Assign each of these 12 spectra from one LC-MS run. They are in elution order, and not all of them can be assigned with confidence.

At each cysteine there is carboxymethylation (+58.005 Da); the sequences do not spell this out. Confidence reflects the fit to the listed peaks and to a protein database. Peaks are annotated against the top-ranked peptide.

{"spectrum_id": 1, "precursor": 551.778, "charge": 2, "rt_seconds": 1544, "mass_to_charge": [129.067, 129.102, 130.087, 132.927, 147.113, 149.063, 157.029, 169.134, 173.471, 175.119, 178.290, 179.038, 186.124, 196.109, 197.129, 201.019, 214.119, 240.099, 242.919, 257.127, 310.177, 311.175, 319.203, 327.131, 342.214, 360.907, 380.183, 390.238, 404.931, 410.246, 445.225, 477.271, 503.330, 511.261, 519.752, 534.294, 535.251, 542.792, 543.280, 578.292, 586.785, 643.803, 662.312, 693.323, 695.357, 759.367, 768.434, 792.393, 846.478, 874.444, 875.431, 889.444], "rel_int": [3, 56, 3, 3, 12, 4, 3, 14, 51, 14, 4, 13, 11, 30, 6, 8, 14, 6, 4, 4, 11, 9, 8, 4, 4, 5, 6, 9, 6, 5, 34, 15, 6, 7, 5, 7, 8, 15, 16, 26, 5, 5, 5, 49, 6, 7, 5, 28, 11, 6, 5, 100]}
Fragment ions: y_8 = 889.444, y_6 = 693.323, y_8^2 = 445.225, b_2-H2O = 196.109, y_7 = 792.393, y_5 = 578.292, internal-PV-CO = 169.134, y_1 = 175.119, b_2 = 214.119, a_2 = 186.124, b_3 = 311.175, internal-PV = 197.129, b_4 = 410.246
Top hit: [Formyl]-GKPVDSQTSR 0.85
Calculated mass: 1101.5415 Da
Share of listed intensity explained: 49%
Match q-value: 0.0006
Protein match: HBS1-like protein (HBS1L, Q9Y450)
Residues: 144-153
Neutral mass: 1101.541 Da
Order not fixed by the main ion series: G1-K2, S6-S9

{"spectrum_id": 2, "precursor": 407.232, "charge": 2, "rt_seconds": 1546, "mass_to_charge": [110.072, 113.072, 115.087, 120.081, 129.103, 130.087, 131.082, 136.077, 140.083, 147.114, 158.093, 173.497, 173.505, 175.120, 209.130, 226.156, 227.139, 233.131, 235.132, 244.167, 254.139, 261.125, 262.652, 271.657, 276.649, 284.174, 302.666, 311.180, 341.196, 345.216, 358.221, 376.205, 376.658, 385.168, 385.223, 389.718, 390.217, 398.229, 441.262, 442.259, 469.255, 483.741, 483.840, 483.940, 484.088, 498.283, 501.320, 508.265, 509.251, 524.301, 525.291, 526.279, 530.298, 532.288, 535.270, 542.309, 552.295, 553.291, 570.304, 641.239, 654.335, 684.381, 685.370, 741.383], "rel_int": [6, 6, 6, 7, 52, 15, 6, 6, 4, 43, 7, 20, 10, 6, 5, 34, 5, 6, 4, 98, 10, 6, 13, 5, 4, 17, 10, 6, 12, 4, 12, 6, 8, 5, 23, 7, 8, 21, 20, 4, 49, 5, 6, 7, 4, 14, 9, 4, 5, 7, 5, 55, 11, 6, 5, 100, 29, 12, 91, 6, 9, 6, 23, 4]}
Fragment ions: a_5 = 542.309, y_2 = 244.167, b_5 = 570.304, y_1-H2O = 129.103, b_4 = 469.255, y_1 = 147.114, y_2-H2O = 226.156, b_5-H2O = 552.295, precursor-H2O^2 = 398.229, a_4 = 441.262, b_2 = 284.174, y_1-NH3 = 130.087, b_3 = 341.196, y_5 = 530.298, y_2-NH3 = 227.139, b_5-H2O^2 = 276.649, y_3 = 345.216, b_4^2 = 235.132
Top hit: [Formyl]-VRGQTPK 0.85
Calculated mass: 812.4505 Da
Share of listed intensity explained: 60%
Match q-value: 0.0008
Protein match: Ubiquitin-like FUBI-ribosomal protein eS30 fusion protein (FAU, P62861)
Residues: 86-92
Neutral mass: 812.449 Da
Order not fixed by the main ion series: V1-R2

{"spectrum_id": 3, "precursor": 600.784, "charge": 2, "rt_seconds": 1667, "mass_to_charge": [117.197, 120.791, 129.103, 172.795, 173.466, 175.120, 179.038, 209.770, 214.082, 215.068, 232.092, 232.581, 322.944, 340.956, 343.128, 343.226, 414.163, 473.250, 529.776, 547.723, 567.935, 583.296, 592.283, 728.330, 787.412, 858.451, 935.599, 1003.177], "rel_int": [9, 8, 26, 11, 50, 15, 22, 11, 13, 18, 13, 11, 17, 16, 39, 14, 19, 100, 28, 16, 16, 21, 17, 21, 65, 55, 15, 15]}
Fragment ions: y_5 = 473.250, y_8 = 787.412, y_9 = 858.451, b_3 = 343.128, b_7 = 728.330, b_4 = 414.163, b_2 = 215.068, y_1 = 175.120
Top hit: [Formyl]-DAQAGKEPGGSR 0.40
Neutral mass: 1199.553 Da

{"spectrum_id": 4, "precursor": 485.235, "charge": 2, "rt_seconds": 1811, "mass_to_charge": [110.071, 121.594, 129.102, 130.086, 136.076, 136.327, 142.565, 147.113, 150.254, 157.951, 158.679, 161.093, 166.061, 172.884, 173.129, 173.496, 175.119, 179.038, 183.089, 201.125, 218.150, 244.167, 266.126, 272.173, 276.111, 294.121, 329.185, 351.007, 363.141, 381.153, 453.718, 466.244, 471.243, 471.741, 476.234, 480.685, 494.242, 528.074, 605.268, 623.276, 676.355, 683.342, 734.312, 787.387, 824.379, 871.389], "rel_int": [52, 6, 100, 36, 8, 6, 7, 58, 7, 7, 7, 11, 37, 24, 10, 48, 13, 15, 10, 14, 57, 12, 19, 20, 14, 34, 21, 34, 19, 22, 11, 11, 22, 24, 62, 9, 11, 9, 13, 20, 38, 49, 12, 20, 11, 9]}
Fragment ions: y_1-H2O = 129.102, y_4 = 476.234, y_1 = 147.113, y_2 = 218.150, Imm-H = 110.071, y_6 = 676.355, b_1 = 166.061, y_1-NH3 = 130.086, b_2 = 294.121, b_3 = 381.153, y_3-H2O = 329.185, b_5 = 623.276, y_7-NH3 = 787.387, a_2 = 266.126, b_3-H2O = 363.141, b_2-H2O = 276.111, y_2-NH3 = 201.125, b_5-H2O = 605.268, b_6-H2O = 734.312, a_4 = 466.244, b_4 = 494.242
Top hit: [Formyl]-HQSIEEAK 0.90
Calculated mass: 968.4563 Da
Share of listed intensity explained: 63%
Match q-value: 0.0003
Protein match: Rho-associated protein kinase 1 (ROCK1, Q13464)
Residues: 702-709
Neutral mass: 968.455 Da
Order not fixed by the main ion series: none

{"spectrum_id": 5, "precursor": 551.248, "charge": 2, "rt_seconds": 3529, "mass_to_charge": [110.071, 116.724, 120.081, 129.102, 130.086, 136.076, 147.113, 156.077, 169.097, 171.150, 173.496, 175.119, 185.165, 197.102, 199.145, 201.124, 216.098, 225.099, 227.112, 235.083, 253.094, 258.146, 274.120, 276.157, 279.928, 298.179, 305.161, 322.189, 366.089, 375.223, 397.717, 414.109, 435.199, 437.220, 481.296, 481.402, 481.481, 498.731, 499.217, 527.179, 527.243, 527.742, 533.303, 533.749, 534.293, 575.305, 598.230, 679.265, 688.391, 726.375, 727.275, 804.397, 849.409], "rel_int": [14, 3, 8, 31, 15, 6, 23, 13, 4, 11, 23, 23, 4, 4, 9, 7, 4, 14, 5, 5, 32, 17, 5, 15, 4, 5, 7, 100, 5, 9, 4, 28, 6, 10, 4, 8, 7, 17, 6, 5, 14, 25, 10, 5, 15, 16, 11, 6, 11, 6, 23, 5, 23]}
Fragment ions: b_2 = 253.094, y_1-H2O = 129.102, b_3 = 414.109, b_6 = 727.275, y_1 = 147.113, y_7 = 849.409, y_2-H2O = 258.146, y_5 = 575.305, y_1-NH3 = 130.086, y_2 = 276.157, Imm-H = 110.071, a_2 = 225.099, y_6 = 688.391, b_5 = 598.230, y_3 = 375.223, b_2-H2O = 235.083
Top hit: [Formyl]-SHCIAEVEK 0.85; or S[Formyl]HCIAEVEK 0.05
Calculated mass: 1100.4808 Da
Share of listed intensity explained: 42%
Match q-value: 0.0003
Protein match: Albumin (ALB, P02769)
Residues: 310-318
Neutral mass: 1100.481 Da
Order not fixed by the main ion series: S1-H2

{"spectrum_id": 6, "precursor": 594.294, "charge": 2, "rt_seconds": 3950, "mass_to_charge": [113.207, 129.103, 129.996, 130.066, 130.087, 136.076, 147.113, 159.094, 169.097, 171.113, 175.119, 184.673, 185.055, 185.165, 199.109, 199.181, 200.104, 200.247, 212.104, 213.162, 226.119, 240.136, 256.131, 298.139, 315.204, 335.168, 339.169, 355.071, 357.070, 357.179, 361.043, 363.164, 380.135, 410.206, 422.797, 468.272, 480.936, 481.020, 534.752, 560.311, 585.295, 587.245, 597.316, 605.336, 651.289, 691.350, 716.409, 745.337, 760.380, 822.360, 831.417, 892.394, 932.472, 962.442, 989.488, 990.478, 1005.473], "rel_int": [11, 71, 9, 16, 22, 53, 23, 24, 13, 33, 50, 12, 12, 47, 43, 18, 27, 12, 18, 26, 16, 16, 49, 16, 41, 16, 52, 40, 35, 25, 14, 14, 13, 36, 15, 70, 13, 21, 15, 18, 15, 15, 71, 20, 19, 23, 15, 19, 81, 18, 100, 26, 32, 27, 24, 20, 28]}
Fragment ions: y_7 = 831.417, y_6 = 760.380, y_5 = 597.316, y_4 = 468.272, Imm-Y = 136.076, b_4-H2O = 339.169, y_1 = 175.119, b_3 = 256.131, b_2 = 199.109, b_5-H2O = 410.206, a_2 = 171.113, y_8 = 932.472, b_4 = 357.179, y_9 = 989.488, precursor-H2O^2 = 585.295
Top hit: [Formyl]-GIGTAYEGHVR 0.85
Calculated mass: 1186.5731 Da
Share of listed intensity explained: 45%
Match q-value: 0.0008
Protein match: Serine/threonine-protein kinase MRCK alpha (CDC42BPA, Q5VT25)
Residues: 1080-1090
Neutral mass: 1186.573 Da
Order not fixed by the main ion series: G1-I2, G8-V10

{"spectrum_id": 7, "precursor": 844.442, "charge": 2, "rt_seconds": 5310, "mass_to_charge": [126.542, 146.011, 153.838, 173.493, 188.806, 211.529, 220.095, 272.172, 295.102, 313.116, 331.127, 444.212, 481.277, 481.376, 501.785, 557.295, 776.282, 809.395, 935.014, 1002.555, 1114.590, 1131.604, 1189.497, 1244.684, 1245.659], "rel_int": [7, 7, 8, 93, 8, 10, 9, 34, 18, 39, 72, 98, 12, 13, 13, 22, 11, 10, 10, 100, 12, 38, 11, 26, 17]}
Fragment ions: y_9 = 1002.555, b_4 = 444.212, b_3 = 331.127, b_3-H2O = 313.116, y_10 = 1131.604, y_11 = 1244.684, b_5 = 557.295, y_9^2 = 501.785
Top hit: [Formyl]-SSQLLEPAVEETTKK 0.35
Neutral mass: 1686.869 Da

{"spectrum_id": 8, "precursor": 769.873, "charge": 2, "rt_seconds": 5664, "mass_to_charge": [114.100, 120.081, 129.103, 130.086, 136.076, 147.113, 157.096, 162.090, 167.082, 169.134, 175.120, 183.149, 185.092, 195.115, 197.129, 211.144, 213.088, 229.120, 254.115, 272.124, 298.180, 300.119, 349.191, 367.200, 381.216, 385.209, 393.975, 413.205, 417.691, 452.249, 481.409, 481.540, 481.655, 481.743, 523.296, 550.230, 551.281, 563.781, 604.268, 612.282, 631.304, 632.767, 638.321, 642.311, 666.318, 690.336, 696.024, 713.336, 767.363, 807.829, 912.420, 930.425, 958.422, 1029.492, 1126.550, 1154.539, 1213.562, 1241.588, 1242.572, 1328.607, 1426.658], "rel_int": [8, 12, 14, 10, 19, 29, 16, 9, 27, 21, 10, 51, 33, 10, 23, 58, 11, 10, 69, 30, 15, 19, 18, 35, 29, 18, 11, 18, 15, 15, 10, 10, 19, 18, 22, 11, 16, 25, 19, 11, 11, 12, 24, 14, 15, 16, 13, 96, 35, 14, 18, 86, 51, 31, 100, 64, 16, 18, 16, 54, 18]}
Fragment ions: y_10 = 1126.550, y_13^2 = 713.336, y_8 = 930.425, b_2 = 211.144, y_12 = 1328.607, a_2 = 183.149, y_7 = 767.363, internal-PS = 185.092, y_9 = 1029.492, y_1 = 147.113, y_3 = 381.216, internal-PS-H2O = 167.082, y_10^2 = 563.781, y_6 = 638.321, internal-PV = 197.129, y_5 = 523.296, internal-PV-CO = 169.134, Imm-Y = 136.076, internal-PVYED = 604.268, internal-PSS[Formyl] = 300.119, y_11 = 1241.588, y_8-H2O = 912.420, b_4 = 413.205, a_4 = 385.209, internal-PS-CO = 157.096, y_4 = 452.249, b_3 = 298.180, y_1-H2O = 129.103, Imm-F = 120.081, y_11-H2O^2 = 612.282, internal-S[Formyl]P = 213.088, y_1-NH3 = 130.086
Top hit: LPSS[Formyl]PVYEDAASFK 0.80; or LPS[Formyl]SPVYEDAASFK 0.05
Protein match: Src substrate cortactin (CTTN, Q14247)
Residues: 415-428
Neutral mass: 1537.731 Da

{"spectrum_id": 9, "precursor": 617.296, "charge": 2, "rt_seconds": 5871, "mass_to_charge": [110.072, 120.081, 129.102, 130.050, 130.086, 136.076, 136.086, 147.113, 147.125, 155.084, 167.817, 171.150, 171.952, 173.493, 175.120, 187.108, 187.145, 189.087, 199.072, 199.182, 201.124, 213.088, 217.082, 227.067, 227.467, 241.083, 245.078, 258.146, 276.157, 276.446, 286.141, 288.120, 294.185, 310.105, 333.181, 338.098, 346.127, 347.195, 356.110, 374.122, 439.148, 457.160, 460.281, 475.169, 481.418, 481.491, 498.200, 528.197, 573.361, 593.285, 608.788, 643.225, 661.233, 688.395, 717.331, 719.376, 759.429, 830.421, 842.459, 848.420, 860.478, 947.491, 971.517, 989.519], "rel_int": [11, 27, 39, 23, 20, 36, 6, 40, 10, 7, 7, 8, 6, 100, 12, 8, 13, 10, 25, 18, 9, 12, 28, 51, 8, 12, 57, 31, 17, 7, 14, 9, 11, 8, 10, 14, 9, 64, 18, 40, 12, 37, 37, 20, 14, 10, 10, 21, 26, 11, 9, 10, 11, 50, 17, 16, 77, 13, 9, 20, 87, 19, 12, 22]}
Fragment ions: y_8 = 860.478, y_7 = 759.429, y_3 = 347.195, b_2 = 245.078, b_2-H2O = 227.067, y_6 = 688.395, b_3 = 374.122, y_1 = 147.113, y_1-H2O = 129.102, y_4 = 460.281, b_4-H2O = 457.160, y_2-H2O = 258.146, a_2 = 217.082, y_5 = 573.361, y_9 = 989.519, b_5-H2O = 528.197, b_4 = 475.169, y_1-NH3 = 130.086, b_3-H2O = 356.110, y_2 = 276.157, y_9-H2O = 971.517, b_6 = 661.233, b_6-H2O = 643.225, y_8-H2O = 842.459, precursor-NH3^2 = 608.788, internal-TAD = 288.120, a_3 = 346.127
Top hit: [Formyl]-SEETADLLAEK 0.90
Calculated mass: 1232.5772 Da
Share of listed intensity explained: 60%
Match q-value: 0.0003
Protein match: Merlin (NF2, P35240)
Residues: 377-387
Neutral mass: 1232.577 Da
Order not fixed by the main ion series: S1-E2

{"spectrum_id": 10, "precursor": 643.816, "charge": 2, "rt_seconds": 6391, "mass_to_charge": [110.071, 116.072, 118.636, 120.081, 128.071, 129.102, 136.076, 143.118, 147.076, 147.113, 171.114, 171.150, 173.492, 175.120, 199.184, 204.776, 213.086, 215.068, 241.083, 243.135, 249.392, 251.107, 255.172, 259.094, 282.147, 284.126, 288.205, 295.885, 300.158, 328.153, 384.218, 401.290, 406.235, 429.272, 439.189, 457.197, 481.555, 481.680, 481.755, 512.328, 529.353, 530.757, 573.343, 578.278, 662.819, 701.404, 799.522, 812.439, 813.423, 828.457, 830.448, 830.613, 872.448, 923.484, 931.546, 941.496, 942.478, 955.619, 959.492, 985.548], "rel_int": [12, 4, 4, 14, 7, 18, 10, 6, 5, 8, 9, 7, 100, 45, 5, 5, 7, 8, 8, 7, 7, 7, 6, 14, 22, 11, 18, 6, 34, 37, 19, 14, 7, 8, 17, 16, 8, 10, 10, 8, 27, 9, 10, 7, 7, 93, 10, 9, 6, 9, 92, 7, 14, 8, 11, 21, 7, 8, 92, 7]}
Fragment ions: y_6 = 701.404, y_8 = 959.492, y_7 = 830.448, y_1 = 175.120, b_3 = 328.153, a_3 = 300.158, y_4 = 529.353, y_2 = 288.205, b_4-H2O = 439.189, b_4 = 457.197, internal-EE = 259.094, y_3 = 401.290, y_7-H2O = 812.439, internal-GL = 171.114, b_2 = 215.068, y_4-NH3 = 512.328, internal-EE-H2O = 241.083, y_8-NH3 = 942.478, internal-LE = 243.135, y_7-NH3 = 813.423, internal-GL-CO = 143.118
Top hit: [Formyl]-EGLEEGDQILR 0.90
Calculated mass: 1285.6150 Da
Share of listed intensity explained: 55%
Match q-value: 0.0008
Protein match: Tight junction protein 1 (TJP1, Q07157)
Residues: 459-469
Neutral mass: 1285.617 Da
Order not fixed by the main ion series: E1-G2, G6-D7

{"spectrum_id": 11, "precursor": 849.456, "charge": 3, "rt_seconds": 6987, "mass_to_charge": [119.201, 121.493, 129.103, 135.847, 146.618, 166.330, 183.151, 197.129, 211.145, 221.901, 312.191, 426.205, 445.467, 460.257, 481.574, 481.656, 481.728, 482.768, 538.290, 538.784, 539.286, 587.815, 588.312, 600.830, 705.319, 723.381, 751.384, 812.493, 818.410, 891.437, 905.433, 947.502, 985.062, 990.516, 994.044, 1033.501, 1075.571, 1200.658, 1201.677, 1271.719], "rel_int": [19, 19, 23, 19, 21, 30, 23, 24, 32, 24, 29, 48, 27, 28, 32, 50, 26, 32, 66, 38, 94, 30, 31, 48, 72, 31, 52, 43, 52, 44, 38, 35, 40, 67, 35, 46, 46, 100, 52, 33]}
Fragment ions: y_12 = 1200.658, y_10 = 990.516, b_8^2 = 538.290, b_5 = 751.384, y_12^2 = 600.830, b_8 = 1075.571, y_9 = 891.437, b_7 = 947.502, b_2 = 211.145, b_9^2+i = 588.312, b_9^2 = 587.815, a_3 = 312.191, y_1-H2O = 129.103, a_2 = 183.151
Top hit: LPEGK[Biotin]PVQVATPIVASSEAVAEK 0.35
Neutral mass: 2545.346 Da

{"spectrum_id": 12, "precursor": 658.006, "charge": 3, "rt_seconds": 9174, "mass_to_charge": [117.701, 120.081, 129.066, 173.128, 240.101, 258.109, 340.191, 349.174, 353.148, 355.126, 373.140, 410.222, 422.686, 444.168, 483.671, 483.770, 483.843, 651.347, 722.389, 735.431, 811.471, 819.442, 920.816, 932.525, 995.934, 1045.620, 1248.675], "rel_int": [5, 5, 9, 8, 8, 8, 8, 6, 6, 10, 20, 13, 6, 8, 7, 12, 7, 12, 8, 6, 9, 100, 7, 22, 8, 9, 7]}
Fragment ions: y_7 = 819.442, y_8 = 932.525, b_3 = 373.140, y_7^2 = 410.222, y_5 = 651.347, b_3-H2O = 355.126, y_9 = 1045.620, b_4 = 444.168, b_2-H2O = 240.101, y_6 = 722.389, internal-PEL = 340.191, b_2 = 258.109, Imm-F = 120.081
Top hit: [Formyl]-TQDASGPELILPASIEFR 0.40
Neutral mass: 1970.996 Da

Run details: Organism: Homo sapiens. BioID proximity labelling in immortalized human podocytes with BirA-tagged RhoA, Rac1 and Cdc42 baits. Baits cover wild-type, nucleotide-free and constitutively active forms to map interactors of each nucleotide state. Sample conditions: material: immortalized podocytes, streptavidin pulldown; treatment: BioID bait Rac1; genotype: wild type. Proteolysis was carried out with trypsin. What were the spectra measured on? Orbitrap Fusion.